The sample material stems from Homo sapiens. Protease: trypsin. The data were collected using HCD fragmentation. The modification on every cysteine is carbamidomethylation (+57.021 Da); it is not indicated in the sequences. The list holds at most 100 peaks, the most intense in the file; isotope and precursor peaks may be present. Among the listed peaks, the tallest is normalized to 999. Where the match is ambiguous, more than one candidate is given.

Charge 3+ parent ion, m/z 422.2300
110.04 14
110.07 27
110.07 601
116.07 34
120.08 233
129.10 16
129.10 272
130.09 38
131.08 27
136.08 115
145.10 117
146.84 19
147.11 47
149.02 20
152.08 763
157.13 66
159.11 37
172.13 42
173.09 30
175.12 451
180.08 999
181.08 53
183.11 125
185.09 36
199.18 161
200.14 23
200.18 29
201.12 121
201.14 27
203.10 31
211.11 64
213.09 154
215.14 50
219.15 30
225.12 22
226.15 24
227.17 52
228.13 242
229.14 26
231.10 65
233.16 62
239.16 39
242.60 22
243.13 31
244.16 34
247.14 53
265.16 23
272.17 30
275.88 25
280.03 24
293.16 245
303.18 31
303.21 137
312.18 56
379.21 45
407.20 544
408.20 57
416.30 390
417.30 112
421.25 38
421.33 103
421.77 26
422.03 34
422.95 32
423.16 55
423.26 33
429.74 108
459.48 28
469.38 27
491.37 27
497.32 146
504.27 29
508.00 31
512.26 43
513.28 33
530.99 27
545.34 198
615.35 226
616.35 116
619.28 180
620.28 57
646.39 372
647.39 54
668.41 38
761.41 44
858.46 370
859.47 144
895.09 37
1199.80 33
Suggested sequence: (+42.01)-HLNPDTELKR
ID confidence: 90%
Precursor mass error: +8.7 ppm; Explained intensity: 67%; Bond coverage: 9 of 9; Protein match: Ribosome quality control complex subunit TCF25 (TCF25, Q9BQ70); Protein positions: 184-193; Organism: Homo sapiens
Peak identities:
110.07	immonium H
152.08	a1
175.12	y1
180.08	b1
181.08	b1 13C
185.09	internal PD-28
200.14	y3-17(2+)
203.10	internal TE-28
213.09	internal PD
215.14	internal EL-28
225.12	internal EL-18
228.13	internal LN
229.14	internal LN 13C
231.10	internal TE
243.13	internal EL
265.16	a2
293.16	b2
303.21	y2
379.21	a3
407.20	b3
408.20	b3 13C
416.30	y3
417.30	y3 13C
429.74	y7(2+)
545.34	y4
619.28	b5
620.28	b5 13C
646.39	y5
647.39	y5 13C
761.41	y6
858.46	y7
859.47	y7 13C